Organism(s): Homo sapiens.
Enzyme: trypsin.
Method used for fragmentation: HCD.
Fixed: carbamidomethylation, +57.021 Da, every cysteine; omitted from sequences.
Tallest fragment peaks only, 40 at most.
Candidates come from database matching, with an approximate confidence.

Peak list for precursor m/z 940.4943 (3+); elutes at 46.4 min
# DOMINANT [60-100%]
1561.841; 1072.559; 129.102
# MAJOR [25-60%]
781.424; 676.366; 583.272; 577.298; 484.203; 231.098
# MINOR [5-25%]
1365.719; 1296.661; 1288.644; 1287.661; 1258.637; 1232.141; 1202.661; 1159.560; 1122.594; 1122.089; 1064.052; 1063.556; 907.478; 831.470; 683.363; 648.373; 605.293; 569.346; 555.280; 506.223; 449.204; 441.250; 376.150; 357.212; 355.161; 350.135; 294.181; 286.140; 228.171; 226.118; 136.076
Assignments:
- y2+, 294.181
- y3+, 441.250
- y4+, 569.346
- y6+, 831.470
- y9+, 1202.661
- y10+, 1365.719
- y10++, 683.363
- y12+, 1561.841
- y12++, 781.424
- y17++, 1072.559
- y18++, 1122.089
- y20++, 1232.141
- y21++, 1296.661
- b2+, 228.171
- b3+, 357.212
- b5+, 577.298
- b6+, 676.366
- b10+, 1159.560
- b11+, 1258.637
- y1-H2O+, 129.102
- y17-H2O++, 1063.556
- y17-NH3++, 1064.052
- y21-H2O++, 1287.661
- a6+, 648.373
- internal PQ, 226.118
- internal EGY, 350.135
- internal PQE, 355.161
- internal EGYV, 449.204
- internal PQEE, 484.203
- internal VYEN, 506.223
- internal PQEEV, 583.272
- Y immonium, 136.076
- y18++ M+1, 1122.594
Best candidate: VKEGYVPQEEVPVYENKYVKFFK
Match probability: 99%
Competing matches: none in contention
PTMs: none; Formula: C135H199N29O37; Monoisotopic mass: 2818.4582 Da; Precursor error: +1.0 ppm; Explained intensity: 90%; Protein's organism: Homo sapiens